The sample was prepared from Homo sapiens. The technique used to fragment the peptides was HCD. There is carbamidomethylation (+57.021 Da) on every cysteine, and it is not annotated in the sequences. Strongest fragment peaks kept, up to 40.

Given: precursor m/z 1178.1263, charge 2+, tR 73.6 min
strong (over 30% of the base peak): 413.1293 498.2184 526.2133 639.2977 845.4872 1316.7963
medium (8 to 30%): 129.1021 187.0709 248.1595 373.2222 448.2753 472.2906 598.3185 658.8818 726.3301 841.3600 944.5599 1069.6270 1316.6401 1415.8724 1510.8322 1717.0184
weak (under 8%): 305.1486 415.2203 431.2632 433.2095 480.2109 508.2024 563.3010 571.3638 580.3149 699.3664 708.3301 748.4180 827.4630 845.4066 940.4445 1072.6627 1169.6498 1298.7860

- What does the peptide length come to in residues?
  A total of 22 residues.

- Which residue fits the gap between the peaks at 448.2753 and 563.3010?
  The gap equals 115.0257 and corresponds to aspartate (D), which has a residue mass of 115.0269.

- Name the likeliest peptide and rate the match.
  [Gln->pyro-Glu]-QDEGLLSDVVPFKVPGKDTVTK (99%)

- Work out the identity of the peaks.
  129.1021 y1-H2O, 187.0709 internal-EG, 248.1595 y2, 373.2222 internal-PFK, 413.1293 b4, 415.2203 internal-LSDV, 448.2753 y4, 472.2906 internal-VPFK, 498.2184 a5, 508.2024 b5-H2O, 526.2133 b5, 563.3010 y5, 598.3185 internal-PGKDTV, 639.2977 b6, 658.8818 y12 2+, 726.3301 b7, 748.4180 y7, 827.4630 y8-H2O, 841.3600 b8

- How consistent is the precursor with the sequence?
  A theoretical m/z of 1178.1257 puts the error at +0.5 ppm.

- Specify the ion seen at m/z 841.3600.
  The ion b8 gives the peak at m/z 841.3600; it corresponds to the first 8 residues (QDEGLLSD), charge 1+.

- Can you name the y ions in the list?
  y2, y4, y5, y7 and y12.

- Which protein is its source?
  Trifunctional enzyme subunit beta, mitochondrial (HADHB, P55084), residues 256 to 277.